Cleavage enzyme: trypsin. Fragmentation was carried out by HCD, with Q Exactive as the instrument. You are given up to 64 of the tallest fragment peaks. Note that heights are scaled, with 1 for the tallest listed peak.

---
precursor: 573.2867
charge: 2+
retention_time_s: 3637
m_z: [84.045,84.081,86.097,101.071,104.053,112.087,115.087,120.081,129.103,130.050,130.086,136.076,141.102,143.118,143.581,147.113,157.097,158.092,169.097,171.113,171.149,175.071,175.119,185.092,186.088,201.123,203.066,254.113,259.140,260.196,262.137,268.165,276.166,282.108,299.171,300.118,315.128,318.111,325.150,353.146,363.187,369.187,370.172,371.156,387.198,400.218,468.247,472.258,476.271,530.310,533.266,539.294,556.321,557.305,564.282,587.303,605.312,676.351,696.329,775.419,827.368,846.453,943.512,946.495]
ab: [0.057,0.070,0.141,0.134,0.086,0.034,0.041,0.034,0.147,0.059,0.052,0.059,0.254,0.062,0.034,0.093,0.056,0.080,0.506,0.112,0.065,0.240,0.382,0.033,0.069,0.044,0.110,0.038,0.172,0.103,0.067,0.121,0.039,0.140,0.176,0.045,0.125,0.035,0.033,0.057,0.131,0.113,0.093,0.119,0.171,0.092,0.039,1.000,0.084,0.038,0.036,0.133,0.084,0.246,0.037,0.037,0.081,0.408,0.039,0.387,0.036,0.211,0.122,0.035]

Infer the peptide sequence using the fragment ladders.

The precursor sits at m/z 573.2867 with charge 2+, so the neutral mass is 1144.559 Da.

From a start of water plus a proton (19.018), the y ions read from the C-terminal end:
y1 147.113: +128.095 = K
y2 262.137: +115.024 = D
y3 363.187: +101.050 = T
y4 476.271: +113.084 = L/I
y5 605.312: +129.041 = E
y6 676.351: +71.039 = A
y7 775.419: +99.068 = V
y8 846.453: +71.034 = A
y9 943.512: +97.059 = P
What is left from the last y ion to MH+: 202.05 = possibly D + S (order not shown)

In the b series, reading runs from the N-terminus and begins at a proton (1.007):
b2 203.066: +202.059 = possibly A + M, or D + S (order not shown)
b3 300.118: +97.052 = P
b4 371.156: +71.038 = A

These singly charged ions give only part of the sequence: <202.059>PAVAELTDK. Each L may be isoleucine.

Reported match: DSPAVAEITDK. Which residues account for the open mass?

DS weighs 202.059, for the gap of 202.059.
Peptide mass: 1144.561 Da (calculated).

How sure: firm
Fragment assignments: Imm-E-H2O (84.045) | Imm-K-NH3 (84.081) | Imm-L/I (86.097) | y(1)-H2O (129.103) | y(1)-NH3 (130.086) | internal PA-CO (141.102) | internal AV-CO (143.118) | y(1) (147.113) | internal SP-CO (157.097) | internal PA (169.097) | internal AV (171.113) | a(2) (175.071) | internal SP (185.092) | b(2) (203.066) | y(2) (262.137) | internal PAV (268.165) | b(3)-H2O (282.108) | b(3) (300.118) | b(4)-H2O (353.146) | y(3) (363.187) | b(4) (371.156) | internal PAVAE (468.247) | y(9)++ (472.258) | y(4) (476.271) | prec-H2O++ (564.282) | y(5)-H2O (587.303) | y(5) (605.312) | y(6) (676.351) | y(7) (775.419) | y(8) (846.453) | y(9) (943.512)
Likely interfering peptide: DAMMYAAESR (2+), giving y(1) (175.119) | b(3) (318.111) | y(5) (533.266) | y(6) (696.329) | y(7) (827.368)